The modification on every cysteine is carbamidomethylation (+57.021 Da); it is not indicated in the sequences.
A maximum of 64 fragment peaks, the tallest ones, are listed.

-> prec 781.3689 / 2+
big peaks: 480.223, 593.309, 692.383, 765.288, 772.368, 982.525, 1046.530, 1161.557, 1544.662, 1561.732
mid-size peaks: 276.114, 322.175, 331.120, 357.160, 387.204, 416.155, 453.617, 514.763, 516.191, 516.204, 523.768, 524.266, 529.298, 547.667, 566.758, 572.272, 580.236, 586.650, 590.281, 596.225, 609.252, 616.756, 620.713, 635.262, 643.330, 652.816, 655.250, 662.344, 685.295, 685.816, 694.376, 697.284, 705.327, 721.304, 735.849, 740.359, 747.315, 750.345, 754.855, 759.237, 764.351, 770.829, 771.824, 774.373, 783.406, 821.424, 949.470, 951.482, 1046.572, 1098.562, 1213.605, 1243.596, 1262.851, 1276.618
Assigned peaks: 480.22 is y4, 593.31 is y5, 692.38 is y6, 821.42 is y7, 949.47 is y8, 1046.53 is y9, 523.77 is y9++, 1161.56 is y10, 516.20 is b6, 982.53 is y9-CH4SO, 514.76 is y9-H2O++, 572.27 is y10-H2O++, 772.37 is parent-H2O++, 1561.73 is parent
Candidates, best first:
1) NAGGTDPQEVLSAM[+15.9949]R (0.99)
Modified residues: oxidation on M14; Molecular formula: C62H104N20O25S; Error: +1.9 ppm; Bond coverage: 7 of 14

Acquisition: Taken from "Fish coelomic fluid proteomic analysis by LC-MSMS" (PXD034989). For digestion, trypsin was used. Spectra from timsTOF Pro.